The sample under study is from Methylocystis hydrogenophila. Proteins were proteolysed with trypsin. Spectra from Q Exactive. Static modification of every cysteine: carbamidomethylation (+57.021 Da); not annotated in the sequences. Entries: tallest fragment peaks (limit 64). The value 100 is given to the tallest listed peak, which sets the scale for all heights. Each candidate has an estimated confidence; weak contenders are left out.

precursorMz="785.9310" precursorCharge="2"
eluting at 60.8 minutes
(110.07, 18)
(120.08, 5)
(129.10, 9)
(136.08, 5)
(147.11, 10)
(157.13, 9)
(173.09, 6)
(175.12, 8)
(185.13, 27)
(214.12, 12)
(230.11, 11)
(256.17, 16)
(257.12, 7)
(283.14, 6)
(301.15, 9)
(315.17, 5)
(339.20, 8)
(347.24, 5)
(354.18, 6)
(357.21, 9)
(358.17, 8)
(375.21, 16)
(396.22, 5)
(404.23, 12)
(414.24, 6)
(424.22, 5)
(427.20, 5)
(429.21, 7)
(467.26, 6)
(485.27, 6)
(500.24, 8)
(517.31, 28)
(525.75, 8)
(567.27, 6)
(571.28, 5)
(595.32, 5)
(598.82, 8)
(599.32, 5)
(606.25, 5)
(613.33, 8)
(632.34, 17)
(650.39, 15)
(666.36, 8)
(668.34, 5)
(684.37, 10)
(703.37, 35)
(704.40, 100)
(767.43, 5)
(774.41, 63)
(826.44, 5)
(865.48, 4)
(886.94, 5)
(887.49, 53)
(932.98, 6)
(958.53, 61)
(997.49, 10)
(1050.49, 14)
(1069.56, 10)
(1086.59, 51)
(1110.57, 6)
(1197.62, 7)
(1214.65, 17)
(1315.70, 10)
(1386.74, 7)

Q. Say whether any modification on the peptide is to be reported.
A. No, none.

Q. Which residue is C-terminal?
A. Arginine, symbol R.

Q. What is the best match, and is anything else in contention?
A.
1) IAATQQALAADLGTAR (99%)

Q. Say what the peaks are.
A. 175.12 y1 +R; 404.23 y4 +GTA; 517.31 y5 +L; 632.34 y6 +D; 703.37 y7 +A; 774.41 y8 +A; 887.49 y9 +L; 958.53 y10 +A; 1086.59 y11 +Q; 1214.65 y12 +Q; 1315.70 y13 +T; 1386.74 y14 +A; 185.13 b2 +IA; 256.17 b3 +A; 357.21 b4 +T; 485.27 b5 +Q; 613.33 b6 +Q; 684.37 b7 +A; 1069.56 y11-NH3; 1197.62 y12-NH3; 598.82 y12-H2O^2+; 599.32 y12-NH3^2+; 339.20 b4-H2O; 467.26 b5-H2O; 595.32 b6-H2O; 666.36 b7-H2O; 157.13 a2; 173.09 int. AT; 230.11 int. TQ; 257.12 int. QQ; 283.14 int. ATQ-H2O; 301.15 int. ATQ; 358.17 int. TQQ; 429.21 int. ATQQ

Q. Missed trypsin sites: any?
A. None.